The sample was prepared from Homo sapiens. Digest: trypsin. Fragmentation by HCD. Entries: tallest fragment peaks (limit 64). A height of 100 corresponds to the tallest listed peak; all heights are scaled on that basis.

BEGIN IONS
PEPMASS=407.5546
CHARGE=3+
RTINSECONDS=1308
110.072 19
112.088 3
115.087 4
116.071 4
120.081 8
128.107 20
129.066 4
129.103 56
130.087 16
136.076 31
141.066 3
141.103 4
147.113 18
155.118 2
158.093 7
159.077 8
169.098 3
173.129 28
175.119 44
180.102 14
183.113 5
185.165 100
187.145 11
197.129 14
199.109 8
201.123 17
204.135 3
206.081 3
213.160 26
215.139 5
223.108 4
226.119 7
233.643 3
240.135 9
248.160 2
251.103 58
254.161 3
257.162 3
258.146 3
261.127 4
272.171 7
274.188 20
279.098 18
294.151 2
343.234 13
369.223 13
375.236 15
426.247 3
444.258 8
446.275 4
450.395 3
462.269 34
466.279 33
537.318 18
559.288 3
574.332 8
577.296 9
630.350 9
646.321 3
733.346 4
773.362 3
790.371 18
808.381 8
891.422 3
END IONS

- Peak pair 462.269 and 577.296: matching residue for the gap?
  Here the gap is 115.027, a match for aspartate (D) with its residue mass of 115.027.

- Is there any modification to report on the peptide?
  None to report.

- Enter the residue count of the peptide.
  12 residues long.

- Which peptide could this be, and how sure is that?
  1. VIVTGSSDSTVR, almost certain, 99%

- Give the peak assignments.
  {"imm(R-NH3)": 112.088, "y1-NH3": 158.093, "y1": 175.119, "a2": 185.165, "b2": 213.160, "VTG-H2O internal": 240.135, "y2-NH3": 257.162, "VTG internal": 258.146, "y2": 274.188, "y3": 375.236, "y4-H2O": 444.258, "y4": 462.269, "y5-H2O": 559.288, "y5": 577.296, "y6-H2O": 646.321, "y7-H2O": 733.346, "y8-H2O": 790.371, "y8": 808.381, "y9-H2O": 891.422}

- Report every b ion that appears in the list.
  b2.

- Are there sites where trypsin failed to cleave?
  No.